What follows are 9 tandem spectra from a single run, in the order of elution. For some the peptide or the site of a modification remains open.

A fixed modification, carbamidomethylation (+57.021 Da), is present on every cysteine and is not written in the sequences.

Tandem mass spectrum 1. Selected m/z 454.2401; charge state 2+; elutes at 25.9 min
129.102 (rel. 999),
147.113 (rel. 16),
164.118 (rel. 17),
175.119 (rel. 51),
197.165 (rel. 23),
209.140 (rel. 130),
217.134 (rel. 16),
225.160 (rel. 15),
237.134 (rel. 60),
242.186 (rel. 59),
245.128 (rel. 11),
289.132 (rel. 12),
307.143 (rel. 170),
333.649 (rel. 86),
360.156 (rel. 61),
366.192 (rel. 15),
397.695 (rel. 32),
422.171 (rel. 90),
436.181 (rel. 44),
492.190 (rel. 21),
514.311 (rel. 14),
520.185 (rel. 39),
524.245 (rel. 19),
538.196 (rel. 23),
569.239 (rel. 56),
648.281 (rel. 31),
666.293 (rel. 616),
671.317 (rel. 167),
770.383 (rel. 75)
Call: LKPFDCK (prob. 0.98)
Labelled peaks: 129.102 (y1-H2O), 666.293 (y5), 307.143 (y2), 422.171 (y3), 333.649 (y5 2+), 360.156 (internal PFD), 242.186 (b2), 569.239 (y4), 520.185 (internal PFDC), 397.695 (y6 2+), 648.281 (y5-H2O), 147.113 (y1), 225.160 (b2-NH3), 289.132 (y2-H2O)

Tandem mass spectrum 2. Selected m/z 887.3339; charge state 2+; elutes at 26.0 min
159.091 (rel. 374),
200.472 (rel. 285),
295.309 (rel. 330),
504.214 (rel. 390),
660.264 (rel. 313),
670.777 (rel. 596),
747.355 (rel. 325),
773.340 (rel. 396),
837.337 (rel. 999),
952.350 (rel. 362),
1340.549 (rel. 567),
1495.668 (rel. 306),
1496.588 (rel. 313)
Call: ADSCPAGYDPCSNM[Oxidation]GR (prob. 0.60); alternatively something else (prob. 0.40)
Labelled peaks: 837.337 (y7), 670.777 (y12 2+), 1340.549 (y12), 773.340 (y7-CH4SO), 952.350 (y8)

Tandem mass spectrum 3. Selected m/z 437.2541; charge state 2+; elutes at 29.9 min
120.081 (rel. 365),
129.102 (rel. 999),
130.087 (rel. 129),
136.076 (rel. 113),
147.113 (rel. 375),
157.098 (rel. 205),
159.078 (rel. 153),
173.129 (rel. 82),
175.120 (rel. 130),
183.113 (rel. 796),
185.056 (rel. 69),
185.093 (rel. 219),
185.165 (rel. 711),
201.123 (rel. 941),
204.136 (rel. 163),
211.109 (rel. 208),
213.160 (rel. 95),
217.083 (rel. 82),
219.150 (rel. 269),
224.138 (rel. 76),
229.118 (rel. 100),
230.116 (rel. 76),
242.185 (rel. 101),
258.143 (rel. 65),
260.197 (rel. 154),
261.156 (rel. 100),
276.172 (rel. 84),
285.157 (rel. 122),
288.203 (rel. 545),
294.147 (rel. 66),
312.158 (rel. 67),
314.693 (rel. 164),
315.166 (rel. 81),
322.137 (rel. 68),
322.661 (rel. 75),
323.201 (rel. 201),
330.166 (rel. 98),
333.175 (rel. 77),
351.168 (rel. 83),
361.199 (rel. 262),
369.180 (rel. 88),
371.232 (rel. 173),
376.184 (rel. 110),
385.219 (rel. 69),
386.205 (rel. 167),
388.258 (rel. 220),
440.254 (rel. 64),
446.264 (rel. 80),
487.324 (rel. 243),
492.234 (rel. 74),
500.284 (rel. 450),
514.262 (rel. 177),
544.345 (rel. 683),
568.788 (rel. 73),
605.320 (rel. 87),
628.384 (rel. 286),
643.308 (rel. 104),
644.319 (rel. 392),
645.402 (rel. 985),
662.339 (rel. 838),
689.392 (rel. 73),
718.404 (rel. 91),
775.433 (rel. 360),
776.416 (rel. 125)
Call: EVTGVQLK (prob. 0.95)
Labelled peaks: 129.102 (y1-H2O), 201.123 (a2), 544.345 (y5), 147.113 (y1), 487.324 (y4), 388.258 (y3), 211.109 (b2-H2O), 323.201 (y6 2+), 371.232 (y3-NH3), 386.205 (internal TGVQ), 260.197 (y2), 130.087 (y1-NH3), 285.157 (internal GVQ), 242.185 (y2-H2O), 229.118 (b2), 330.166 (b3), 369.180 (b4-H2O), 312.158 (b3-H2O), 258.143 (internal VTG)

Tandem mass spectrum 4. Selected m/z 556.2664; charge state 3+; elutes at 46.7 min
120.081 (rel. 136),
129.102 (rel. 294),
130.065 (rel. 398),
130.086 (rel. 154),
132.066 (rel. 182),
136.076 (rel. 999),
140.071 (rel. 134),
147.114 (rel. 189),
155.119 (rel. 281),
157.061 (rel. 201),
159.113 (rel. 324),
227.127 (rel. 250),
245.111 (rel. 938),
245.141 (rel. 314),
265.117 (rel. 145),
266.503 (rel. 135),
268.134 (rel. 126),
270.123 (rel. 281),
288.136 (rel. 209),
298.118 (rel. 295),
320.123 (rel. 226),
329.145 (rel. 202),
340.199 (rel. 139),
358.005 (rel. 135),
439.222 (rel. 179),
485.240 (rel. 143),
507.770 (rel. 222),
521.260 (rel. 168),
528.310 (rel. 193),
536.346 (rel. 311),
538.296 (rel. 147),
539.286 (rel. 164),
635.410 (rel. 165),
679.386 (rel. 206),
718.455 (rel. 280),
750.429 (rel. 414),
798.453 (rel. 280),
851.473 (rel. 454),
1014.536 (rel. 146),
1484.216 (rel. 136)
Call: EWSSYYTAGPHLAGK (prob. 0.90)
Labelled peaks: 136.076 (Imm-Y), 851.473 (y9), 750.429 (y8), 298.118 (b2-H2O), 129.102 (y1-H2O), 507.770 (y10 2+), 288.136 (a2), 679.386 (y7), 147.114 (y1), 130.086 (y1-NH3), 1014.536 (y10), 340.199 (y7 2+)

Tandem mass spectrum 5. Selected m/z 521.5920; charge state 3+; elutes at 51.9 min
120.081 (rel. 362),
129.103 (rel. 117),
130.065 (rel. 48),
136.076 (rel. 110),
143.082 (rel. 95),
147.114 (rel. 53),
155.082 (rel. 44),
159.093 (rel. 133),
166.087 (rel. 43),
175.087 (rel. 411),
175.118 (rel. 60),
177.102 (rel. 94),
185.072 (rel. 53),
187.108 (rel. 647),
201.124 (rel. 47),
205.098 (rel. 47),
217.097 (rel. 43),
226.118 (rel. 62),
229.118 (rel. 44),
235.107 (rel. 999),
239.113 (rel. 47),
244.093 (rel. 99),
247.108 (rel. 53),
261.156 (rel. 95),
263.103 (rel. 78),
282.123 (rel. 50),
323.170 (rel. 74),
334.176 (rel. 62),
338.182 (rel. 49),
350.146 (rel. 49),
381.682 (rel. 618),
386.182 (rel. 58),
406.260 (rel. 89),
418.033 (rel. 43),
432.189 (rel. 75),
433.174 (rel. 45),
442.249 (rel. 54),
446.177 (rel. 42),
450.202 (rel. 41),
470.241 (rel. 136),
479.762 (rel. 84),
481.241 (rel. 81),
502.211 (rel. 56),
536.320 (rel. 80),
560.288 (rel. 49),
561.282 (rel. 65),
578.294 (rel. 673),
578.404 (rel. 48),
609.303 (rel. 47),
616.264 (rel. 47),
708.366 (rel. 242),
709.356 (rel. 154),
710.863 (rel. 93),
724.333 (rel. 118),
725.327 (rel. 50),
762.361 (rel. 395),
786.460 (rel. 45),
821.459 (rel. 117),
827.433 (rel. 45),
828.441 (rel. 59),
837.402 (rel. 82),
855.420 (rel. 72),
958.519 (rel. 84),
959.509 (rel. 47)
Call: AANGQYHIGDITFR (prob. 0.70); alternatively something else (prob. 0.30)
Labelled peaks: 120.081 (Imm-F), 708.366 (y6), 821.459 (y7), 136.076 (Imm-Y), 143.082 (b2), 710.863 (y12 2+), 479.762 (y8 2+), 958.519 (y8), 837.402 (b8-H2O), 536.320 (y4), 855.420 (b8), 561.282 (y9 2+), 175.118 (y1), 239.113 (b3-H2O)

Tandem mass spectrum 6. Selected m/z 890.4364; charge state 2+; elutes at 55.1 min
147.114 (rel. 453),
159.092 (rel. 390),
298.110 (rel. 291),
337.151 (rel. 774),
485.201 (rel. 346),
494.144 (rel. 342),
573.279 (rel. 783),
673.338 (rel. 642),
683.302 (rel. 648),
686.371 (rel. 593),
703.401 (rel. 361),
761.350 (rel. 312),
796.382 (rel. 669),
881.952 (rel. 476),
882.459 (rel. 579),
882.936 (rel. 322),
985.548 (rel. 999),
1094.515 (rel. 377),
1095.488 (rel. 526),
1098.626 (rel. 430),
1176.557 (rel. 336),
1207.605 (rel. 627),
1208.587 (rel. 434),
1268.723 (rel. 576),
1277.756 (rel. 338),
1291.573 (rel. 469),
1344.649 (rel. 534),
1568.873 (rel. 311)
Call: unidentified

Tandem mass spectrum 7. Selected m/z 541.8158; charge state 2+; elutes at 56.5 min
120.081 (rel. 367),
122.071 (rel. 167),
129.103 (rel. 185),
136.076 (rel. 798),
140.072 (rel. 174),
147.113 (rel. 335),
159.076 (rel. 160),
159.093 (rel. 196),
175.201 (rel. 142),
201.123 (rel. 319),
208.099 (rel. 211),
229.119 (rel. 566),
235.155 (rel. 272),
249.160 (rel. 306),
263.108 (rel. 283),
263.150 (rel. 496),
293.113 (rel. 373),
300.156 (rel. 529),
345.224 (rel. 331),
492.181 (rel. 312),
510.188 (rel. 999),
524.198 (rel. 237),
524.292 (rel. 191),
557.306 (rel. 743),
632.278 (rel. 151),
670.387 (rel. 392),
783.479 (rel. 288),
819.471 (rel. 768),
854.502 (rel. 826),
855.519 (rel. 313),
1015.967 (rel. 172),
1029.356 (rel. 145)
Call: VEALLPDGLR (prob. 0.90)
Labelled peaks: 854.502 (y8), 557.306 (y5), 229.119 (b2), 300.156 (b3), 670.387 (y6), 345.224 (y3), 201.123 (a2), 783.479 (y7)

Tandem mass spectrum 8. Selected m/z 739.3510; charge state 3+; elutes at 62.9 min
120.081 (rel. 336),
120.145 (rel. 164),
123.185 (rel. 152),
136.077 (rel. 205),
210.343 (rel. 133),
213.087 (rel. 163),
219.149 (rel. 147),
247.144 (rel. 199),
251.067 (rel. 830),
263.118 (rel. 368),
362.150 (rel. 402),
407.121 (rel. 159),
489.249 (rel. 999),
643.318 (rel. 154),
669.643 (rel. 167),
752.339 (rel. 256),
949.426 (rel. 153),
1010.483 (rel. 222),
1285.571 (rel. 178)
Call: none found

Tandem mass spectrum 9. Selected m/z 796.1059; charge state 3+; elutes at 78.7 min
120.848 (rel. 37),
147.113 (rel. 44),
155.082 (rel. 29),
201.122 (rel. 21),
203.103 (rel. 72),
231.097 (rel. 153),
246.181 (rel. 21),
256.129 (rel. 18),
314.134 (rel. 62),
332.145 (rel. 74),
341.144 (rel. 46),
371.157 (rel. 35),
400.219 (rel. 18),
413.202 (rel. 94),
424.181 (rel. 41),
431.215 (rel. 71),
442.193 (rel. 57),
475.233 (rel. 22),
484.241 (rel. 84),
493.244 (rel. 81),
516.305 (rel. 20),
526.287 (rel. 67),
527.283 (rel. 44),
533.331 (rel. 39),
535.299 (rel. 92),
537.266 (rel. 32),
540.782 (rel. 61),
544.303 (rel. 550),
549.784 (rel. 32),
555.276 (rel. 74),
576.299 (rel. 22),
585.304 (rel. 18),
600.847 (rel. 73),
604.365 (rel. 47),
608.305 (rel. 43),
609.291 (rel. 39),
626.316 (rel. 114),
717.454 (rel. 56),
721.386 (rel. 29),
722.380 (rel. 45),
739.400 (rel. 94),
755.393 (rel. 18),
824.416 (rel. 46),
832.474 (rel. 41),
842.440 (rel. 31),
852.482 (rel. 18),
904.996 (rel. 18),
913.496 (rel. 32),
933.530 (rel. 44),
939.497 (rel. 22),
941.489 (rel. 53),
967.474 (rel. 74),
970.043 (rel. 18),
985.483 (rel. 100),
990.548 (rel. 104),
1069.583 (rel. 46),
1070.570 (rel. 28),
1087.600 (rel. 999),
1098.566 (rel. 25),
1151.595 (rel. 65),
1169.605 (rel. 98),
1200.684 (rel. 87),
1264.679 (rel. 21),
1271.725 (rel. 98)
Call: not identified

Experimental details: The study covers Lathyrus oleraceus and Aspergillus oryzae RIB40. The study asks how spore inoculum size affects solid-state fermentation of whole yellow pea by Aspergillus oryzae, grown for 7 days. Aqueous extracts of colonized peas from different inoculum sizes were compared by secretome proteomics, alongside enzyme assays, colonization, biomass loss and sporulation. Sample details: material: aqueous extract of colonized pea; time: 7 days; medium: whole yellow pea (solid-state fermentation). Proteins were digested with trypsin. Instrument: Orbitrap Exploris 480.